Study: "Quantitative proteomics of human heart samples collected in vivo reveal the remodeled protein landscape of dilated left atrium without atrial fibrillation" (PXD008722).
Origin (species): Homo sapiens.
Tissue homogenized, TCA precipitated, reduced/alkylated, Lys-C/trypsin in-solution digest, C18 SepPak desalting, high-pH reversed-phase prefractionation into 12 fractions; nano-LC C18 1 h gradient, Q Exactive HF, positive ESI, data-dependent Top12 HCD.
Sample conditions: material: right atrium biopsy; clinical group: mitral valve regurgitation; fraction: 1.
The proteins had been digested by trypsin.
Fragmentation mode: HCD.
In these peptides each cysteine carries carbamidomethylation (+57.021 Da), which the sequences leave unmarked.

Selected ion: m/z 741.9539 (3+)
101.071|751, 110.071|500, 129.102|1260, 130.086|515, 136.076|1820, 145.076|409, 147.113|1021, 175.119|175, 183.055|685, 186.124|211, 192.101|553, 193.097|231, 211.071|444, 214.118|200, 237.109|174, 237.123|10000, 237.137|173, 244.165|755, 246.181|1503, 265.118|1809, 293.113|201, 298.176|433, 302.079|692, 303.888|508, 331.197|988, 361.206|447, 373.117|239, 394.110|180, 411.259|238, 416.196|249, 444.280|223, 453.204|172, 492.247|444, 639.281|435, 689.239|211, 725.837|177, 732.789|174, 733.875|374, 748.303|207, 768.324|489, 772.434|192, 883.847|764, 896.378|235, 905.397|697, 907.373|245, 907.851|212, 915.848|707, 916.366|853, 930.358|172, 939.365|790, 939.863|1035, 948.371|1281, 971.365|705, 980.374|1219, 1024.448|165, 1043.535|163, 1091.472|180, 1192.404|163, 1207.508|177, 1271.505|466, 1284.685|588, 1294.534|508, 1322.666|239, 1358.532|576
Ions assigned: {"immonium Q": 101.07, "immonium H": 110.07, "y1-H2O": 129.10, "y1-NH3": 130.09, "immonium Y": 136.08, "y1": 147.11, "a2": 237.12, "y2": 246.18, "b2": 265.12, "int. YE": 293.11, "y3": 361.21, "int. M(+15.99)MD": 394.11, "y4": 492.25, "y5": 639.28, "y12²⁺": 748.30, "y6": 768.32, "y15-CH4SO²⁺": 883.85, "y7": 896.38, "y15²⁺": 915.85, "y16-CH4SO²⁺": 948.37, "y16-H2O²⁺": 971.37, "y16²⁺": 980.37, "y8": 1024.45, "y10-CH4SO": 1207.51, "y10": 1271.51, "y11-CH4SO": 1294.53, "y11": 1358.53}
Ranked matches:
#1 TYEGM(+15.99)MHSSCQQEM(+15.99)MDVK (60%)
#2 TYEGMM(+15.99)HSSCQQEM(+15.99)MDVK (35%)
Protein match: Acyl-protein thioesterase 1 (LYPLA1, O75608)
Protein positions: 202-219
Protein's organism: Homo sapiens